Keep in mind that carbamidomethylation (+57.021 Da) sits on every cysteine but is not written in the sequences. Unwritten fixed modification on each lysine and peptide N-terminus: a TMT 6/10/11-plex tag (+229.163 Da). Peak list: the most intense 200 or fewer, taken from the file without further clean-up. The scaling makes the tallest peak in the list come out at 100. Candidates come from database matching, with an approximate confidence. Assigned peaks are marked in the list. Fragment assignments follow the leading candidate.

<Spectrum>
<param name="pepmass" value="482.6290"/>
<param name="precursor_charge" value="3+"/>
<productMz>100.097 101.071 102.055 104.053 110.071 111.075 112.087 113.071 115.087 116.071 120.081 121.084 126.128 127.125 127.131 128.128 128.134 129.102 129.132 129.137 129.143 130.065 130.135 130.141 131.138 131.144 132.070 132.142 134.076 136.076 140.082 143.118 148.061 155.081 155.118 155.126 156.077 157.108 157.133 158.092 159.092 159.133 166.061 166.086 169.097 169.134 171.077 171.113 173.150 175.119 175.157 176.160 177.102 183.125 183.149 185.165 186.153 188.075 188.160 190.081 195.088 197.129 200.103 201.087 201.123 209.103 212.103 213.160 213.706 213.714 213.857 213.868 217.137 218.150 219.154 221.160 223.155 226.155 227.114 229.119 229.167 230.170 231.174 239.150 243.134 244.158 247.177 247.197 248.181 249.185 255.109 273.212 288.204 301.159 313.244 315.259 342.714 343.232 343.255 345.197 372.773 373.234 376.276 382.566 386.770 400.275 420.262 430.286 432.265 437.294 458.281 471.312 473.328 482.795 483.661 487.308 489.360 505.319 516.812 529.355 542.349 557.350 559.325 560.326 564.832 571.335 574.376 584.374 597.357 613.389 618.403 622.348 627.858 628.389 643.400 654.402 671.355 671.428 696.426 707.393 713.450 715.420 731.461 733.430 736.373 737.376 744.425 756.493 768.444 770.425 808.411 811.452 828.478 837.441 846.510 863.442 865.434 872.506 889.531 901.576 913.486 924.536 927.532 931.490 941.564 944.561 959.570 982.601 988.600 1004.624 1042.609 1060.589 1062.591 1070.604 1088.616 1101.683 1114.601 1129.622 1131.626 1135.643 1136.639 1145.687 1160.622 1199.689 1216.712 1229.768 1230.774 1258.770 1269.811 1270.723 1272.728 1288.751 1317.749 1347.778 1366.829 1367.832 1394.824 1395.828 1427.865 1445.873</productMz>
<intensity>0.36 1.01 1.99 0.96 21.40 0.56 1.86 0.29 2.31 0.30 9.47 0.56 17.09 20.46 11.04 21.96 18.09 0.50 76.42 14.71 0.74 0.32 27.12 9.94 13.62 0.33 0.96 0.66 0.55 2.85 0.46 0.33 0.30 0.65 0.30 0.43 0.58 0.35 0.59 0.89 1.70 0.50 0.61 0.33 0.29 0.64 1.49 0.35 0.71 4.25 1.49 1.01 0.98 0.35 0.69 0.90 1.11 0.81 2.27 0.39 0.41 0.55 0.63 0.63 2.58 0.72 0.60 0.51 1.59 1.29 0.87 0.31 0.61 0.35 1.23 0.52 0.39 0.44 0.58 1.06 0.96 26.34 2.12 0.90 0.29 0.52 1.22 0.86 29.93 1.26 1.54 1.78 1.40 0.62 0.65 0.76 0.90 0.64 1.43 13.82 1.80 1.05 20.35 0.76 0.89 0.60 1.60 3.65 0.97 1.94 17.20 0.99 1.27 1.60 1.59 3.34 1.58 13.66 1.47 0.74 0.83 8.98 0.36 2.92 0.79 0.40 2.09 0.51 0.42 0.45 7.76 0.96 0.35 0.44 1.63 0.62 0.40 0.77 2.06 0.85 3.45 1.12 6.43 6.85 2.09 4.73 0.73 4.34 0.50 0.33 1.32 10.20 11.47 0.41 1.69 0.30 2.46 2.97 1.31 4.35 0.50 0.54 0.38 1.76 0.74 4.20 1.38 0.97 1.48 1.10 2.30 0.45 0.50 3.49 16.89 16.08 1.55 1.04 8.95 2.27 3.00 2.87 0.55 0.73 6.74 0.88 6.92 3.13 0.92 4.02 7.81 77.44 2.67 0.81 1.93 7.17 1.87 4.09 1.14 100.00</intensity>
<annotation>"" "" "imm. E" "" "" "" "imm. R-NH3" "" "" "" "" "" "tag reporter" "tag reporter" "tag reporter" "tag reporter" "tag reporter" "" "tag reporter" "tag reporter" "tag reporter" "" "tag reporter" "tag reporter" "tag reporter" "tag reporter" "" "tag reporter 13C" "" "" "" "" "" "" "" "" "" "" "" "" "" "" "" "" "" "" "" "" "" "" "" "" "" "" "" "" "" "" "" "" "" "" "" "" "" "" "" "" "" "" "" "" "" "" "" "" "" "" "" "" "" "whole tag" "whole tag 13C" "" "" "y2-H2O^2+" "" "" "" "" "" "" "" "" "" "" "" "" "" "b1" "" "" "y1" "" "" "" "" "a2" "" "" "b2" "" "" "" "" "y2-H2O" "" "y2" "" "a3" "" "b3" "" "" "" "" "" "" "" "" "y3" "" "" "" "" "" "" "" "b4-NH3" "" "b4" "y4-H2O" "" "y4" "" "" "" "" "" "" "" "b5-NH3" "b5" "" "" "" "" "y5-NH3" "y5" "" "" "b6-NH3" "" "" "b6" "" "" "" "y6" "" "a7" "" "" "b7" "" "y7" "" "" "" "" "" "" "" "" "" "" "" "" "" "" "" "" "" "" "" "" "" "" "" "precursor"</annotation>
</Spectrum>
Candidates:
1. DLVRDLEK - near certain, 99%
Modified residues: only the fixed ones; Chemical formula: C58[13C]8H114N14[15N]2O19; Calculated monoisotopic mass: 1444.8655 Da; Mass error: -0.2 ppm; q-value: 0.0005; From protein: Tripartite motif-containing protein 29 (TRIM29, Q14134); Residues: 316-323; Organism: Homo sapiens; Precursor neutral mass: 1444.865 Da; Residues the ladder does not order: none

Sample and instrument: Species of origin: Homo sapiens. Sample details: material: esophageal biopsy; multiplexed: Barrett's esophagus, paired adjacent normal and non-Barrett's control biopsies. Digestion enzyme: trypsin. Measurements were performed with Q Exactive HF-X as the instrument. Processing: isotope clusters collapsed and converted to charge 1; other peaks left as measured.